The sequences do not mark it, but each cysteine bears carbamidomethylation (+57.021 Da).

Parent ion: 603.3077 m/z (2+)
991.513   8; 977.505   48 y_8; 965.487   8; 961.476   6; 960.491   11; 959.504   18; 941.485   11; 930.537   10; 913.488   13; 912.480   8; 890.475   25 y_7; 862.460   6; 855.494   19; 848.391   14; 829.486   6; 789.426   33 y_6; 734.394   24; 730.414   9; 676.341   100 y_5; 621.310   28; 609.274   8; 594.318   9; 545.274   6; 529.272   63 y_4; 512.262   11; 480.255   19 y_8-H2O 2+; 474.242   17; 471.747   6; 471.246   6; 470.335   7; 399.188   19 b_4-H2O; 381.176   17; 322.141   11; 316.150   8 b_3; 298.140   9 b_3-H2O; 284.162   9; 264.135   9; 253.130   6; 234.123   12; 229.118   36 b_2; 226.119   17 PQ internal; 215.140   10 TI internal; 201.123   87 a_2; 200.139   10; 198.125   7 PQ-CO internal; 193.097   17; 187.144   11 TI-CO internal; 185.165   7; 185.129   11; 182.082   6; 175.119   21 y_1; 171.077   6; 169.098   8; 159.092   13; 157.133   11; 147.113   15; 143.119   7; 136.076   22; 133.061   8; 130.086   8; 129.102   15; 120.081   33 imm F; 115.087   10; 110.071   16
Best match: DLSTIFPQER
Probability: 0.90
Other contenders: -
Modifications: none | Calculated monoisotopic mass: 1204.6088 Da | Mass error: -6.6 ppm | Share of listed intensity explained: 51% | Measured neutral mass: 1204.601 Da

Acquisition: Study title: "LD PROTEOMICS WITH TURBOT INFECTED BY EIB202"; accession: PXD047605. The sample was taken from Scophthalmus maximus. The digestion used trypsin. The mass spectrometer used was Q Exactive HF, with HCD as the fragmentation method.